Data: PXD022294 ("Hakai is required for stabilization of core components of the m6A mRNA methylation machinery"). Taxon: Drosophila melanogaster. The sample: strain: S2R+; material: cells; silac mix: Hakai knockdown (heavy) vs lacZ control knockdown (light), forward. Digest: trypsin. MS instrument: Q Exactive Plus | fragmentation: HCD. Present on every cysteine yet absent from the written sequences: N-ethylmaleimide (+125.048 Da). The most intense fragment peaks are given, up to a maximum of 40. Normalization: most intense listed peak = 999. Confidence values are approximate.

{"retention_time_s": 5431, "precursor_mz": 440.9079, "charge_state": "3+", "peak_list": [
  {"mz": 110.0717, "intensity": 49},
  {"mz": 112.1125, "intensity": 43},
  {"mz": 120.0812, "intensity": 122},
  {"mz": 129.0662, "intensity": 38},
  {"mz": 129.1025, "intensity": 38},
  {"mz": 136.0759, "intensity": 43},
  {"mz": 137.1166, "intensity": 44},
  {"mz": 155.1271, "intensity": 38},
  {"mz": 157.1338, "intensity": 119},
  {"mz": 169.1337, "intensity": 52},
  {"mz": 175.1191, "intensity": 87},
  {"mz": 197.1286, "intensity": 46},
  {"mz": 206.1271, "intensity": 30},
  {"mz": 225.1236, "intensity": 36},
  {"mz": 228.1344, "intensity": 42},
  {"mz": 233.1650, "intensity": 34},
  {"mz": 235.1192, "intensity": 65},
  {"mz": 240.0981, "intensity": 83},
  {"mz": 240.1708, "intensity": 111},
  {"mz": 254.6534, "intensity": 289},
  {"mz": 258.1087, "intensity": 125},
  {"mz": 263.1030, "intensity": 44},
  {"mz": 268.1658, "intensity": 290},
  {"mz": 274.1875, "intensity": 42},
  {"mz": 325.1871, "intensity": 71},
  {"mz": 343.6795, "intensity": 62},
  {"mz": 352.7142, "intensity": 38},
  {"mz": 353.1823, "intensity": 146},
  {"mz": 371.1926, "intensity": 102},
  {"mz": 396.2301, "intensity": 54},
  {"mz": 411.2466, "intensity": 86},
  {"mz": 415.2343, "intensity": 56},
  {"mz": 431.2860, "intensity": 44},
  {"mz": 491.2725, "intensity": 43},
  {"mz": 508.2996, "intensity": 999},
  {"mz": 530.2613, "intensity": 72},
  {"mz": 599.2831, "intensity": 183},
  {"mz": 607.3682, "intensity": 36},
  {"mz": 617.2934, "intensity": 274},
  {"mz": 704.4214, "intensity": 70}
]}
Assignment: (+26.02)-LQFDSPVPHVR
Chance of being right: 90%
Competing matches: none
Calculated mass: 1319.6986 Da
Intensity explained: 75%
From protein: Pyruvate kinase (Pyk, O62619)
Position in protein: 36-46
Taxon: Drosophila melanogaster
Observed mass: 1319.702 Da
Peak identities: 508.30 y4, 268.17 b2, 254.65 y4++, 617.29 b5, 599.28 b5-H2O, 120.08 imm F, 240.17 a2, 175.12 y1, 411.25 y3, 530.26 b4, 704.42 y6, 235.12 internal PH, 415.23 b3, 396.23 y7++, 169.13 internal PV-CO, 110.07 imm H, 197.13 internal PV, 263.10 internal FD, 112.11 a1, 491.27 y4-NH3, 274.19 y2, 352.71 y6++, 607.37 y5, 206.13 y3++